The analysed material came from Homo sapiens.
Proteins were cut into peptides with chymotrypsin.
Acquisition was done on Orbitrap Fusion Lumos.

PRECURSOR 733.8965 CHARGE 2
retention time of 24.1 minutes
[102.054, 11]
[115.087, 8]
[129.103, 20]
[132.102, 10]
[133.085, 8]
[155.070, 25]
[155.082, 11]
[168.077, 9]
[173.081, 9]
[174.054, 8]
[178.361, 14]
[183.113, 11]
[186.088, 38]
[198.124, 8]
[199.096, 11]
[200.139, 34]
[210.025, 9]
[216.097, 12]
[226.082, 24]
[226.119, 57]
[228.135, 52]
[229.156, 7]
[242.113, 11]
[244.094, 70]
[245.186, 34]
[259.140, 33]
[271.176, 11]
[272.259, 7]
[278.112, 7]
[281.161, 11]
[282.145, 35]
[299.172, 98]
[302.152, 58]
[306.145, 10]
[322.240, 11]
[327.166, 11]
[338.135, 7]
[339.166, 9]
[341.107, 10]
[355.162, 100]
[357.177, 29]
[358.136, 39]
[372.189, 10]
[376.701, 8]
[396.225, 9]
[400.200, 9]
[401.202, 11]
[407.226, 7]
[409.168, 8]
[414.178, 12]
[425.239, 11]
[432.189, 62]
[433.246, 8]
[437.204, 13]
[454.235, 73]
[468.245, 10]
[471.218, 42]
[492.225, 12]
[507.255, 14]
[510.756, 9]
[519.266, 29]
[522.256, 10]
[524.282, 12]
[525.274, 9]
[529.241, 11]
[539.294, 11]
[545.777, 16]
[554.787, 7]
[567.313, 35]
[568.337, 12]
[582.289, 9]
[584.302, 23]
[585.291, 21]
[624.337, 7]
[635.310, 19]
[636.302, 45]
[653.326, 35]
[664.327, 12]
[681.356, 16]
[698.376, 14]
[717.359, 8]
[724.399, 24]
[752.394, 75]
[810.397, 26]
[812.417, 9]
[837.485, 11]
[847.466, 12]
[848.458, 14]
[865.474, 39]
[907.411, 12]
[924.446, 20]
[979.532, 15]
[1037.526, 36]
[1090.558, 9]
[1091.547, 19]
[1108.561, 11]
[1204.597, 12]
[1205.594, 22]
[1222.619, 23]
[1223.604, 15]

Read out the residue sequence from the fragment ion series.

Converting the precursor at m/z 733.8965 (2+) to neutral mass gives 1465.778 Da.

b ladder, read from the N-terminal end, beginning with a proton (1.007):
b2 186.088: +185.081 = a gap that fits A + N, or G + Q (order open)
b3 299.172: +113.084 = L/I
b4 396.225: +97.053 = P
b5 524.282: +128.057 = Q
b6 653.326: +129.044 = E
b7 752.394: +99.068 = V
b8 865.474: +113.080 = L/I
b9 979.532: +114.058 = N
b10 1108.561: +129.029 = E
b11 1222.619: +114.058 = N
MH+ - H2O - last b ion: 226.16 = perhaps L/I + L/I

Putting the steps together: <185.081>LPQEVLNEN<226.16>. This is not a full sequence. L is written for L/I.

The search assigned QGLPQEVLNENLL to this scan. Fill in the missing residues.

QG weighs 185.080, for the gap of 185.081.
LL weighs 226.168, for the gap of 226.16.
Calculated mass 1465.778 Da; observed 1465.778 Da.

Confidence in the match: 0.99
Peak annotations: 132.102 (y1 +L), 245.186 (y2 +L), 186.088 (b2 +QG), 299.172 (b3 +L), 396.225 (b4 +P), 524.282 (b5 +Q), 653.326 (b6 +E), 752.394 (b7 +V), 865.474 (b8 +L), 979.532 (b9 +N), 1108.561 (b10 +E), 1222.619 (b11 +N), 584.302 (y5-H2O), 585.291 (y5-NH3), 698.376 (y6-NH3), 168.077 (b2-H2O), 281.161 (b3-H2O), 282.145 (b3-NH3), 507.255 (b5-NH3), 635.310 (b6-H2O), 636.302 (b6-NH3), 847.466 (b8-H2O), 848.458 (b8-NH3), 1090.558 (b10-H2O), 1091.547 (b10-NH3), 1204.597 (b11-H2O), 1205.594 (b11-NH3), 271.176 (a3), 724.399 (a7), 837.485 (a8), 339.166 (int. QEV-H2O), 355.162 (int. PQE), 357.177 (int. QEV), 358.136 (int. NEN), 468.245 (int. LPQE), 471.218 (int. LNEN), 567.313 (int. PQEVL), 681.356 (int. PQEVLN), 102.054 (immonium E)